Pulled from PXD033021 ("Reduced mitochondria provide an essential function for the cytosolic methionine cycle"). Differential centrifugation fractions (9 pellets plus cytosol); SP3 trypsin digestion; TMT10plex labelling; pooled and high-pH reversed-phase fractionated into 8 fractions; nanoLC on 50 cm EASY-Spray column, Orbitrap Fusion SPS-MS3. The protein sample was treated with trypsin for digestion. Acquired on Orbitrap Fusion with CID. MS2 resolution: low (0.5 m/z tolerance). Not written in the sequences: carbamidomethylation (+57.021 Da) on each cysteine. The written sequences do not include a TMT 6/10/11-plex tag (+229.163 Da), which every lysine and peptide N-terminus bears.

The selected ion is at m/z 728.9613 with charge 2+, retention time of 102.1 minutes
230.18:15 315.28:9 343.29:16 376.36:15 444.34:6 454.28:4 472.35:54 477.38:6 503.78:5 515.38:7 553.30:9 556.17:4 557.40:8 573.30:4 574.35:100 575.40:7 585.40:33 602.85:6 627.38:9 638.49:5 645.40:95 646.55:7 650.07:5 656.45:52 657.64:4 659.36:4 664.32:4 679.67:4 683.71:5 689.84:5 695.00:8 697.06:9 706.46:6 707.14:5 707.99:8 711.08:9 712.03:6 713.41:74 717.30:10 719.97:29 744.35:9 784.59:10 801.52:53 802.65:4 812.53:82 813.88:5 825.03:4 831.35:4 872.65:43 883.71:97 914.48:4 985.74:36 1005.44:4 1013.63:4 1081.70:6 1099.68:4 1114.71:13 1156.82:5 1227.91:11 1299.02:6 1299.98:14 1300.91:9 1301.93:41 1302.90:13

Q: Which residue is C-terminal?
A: The residue is lysine (K).

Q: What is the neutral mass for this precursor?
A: The calculation (m/z − 1.00728) × 2 returns 1455.908 Da.

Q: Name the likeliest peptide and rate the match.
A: LELAGVAPTK
Estimated confidence: near certain

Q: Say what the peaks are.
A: 574.35 -> y3 | 883.71 -> b7 | 645.40 -> y4 | 812.53 -> b6 | 713.41 -> b5 | 472.35 -> b2 | 801.52 -> y6 | 656.45 -> b4 | 872.65 -> y7 | 985.74 -> y8 | 585.40 -> b3 | 719.97 -> p-H2O^2 | 343.29 -> b1 | 376.36 -> y1 | 1114.71 -> y9 | 784.59 -> y6-NH3 or a6 | 627.38 -> y4-H2O | 744.35 -> y5 | 315.28 -> a1 | 557.40 -> a3 or y3-NH3 | 575.40 -> y3 13C | 646.55 -> y4 13C | 444.34 -> a2 | 1081.70 -> b9 | 477.38 -> y2 | 638.49 -> b4-H2O | 802.65 -> y6 13C | 454.28 -> b2-H2O | 657.64 -> b4 13C

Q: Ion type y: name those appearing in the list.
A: y1, y2, y3, y4, y5, y6, y7, y8 and y9.

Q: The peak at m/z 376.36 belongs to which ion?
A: You are looking at y1 at m/z 376.36, which corresponds to the last residue (K), charge 1+.

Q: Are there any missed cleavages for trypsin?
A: No missed sites.